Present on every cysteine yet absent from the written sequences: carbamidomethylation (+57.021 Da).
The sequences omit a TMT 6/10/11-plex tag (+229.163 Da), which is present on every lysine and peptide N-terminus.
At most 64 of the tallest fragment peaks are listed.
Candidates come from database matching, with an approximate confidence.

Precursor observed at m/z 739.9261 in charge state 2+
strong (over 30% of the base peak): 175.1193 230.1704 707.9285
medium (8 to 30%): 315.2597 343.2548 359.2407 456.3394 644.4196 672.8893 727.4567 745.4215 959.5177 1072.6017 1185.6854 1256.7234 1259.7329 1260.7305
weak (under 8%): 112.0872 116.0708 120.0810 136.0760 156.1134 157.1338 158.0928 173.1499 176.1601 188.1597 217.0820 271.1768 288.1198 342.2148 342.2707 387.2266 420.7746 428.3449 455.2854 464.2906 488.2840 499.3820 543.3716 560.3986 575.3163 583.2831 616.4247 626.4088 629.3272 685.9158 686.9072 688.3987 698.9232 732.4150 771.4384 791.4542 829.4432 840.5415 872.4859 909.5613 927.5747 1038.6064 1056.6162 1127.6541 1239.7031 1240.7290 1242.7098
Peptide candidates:
* ILSTM(ox)LSEAIR (prob. 99%)
Modified residues: oxidation on M5
Chemical formula: C61[13C]4H116N15[15N]O20S
Theoretical neutral mass: 1477.8377 Da
Precursor mass error: -0.0 ppm
Bonds covered: 9 of 10
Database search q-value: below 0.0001
Source protein: Trifunctional enzyme subunit alpha, mitochondrial (Mtpalpha, Q9V397)
Protein positions: 562-572
Protein's organism: Drosophila melanogaster
Peak identities:
112.0872: Imm-R-NH3
158.0928: y1-NH3
175.1193: y1
230.1704: intact tag
271.1768: y2-NH3
288.1198: int(SEA)
315.2597: a1
342.2148: y3-NH3
343.2548: b1
359.2407: y3
428.3449: a2
456.3394: b2
488.2840: y4
543.3716: b3
575.3163: y5
616.4247: a4
626.4088: b4-H2O
644.4196: b4
688.3987: y6
707.9285: precursor-CH4SO 2+
727.4567: b5-CH4SO
771.4384: y7-CH4SO
791.4542: b5
840.5415: b6-CH4SO
872.4859: y8-CH4SO
927.5747: b7-CH4SO
959.5177: y9-CH4SO
1056.6162: b8-CH4SO
1072.6017: y10-CH4SO
1127.6541: b9-CH4SO

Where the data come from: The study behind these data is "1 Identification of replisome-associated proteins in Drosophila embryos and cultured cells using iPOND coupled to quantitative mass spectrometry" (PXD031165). Sample species: Drosophila melanogaster. Conditions of this sample: extract: iPOND streptavidin pull-down of EdU-labelled nascent chromatin; multiplexed conditions: EdU pulse and thymidine chase replicates. The protease here was trypsin. Spectra were acquired by HCD fragmentation.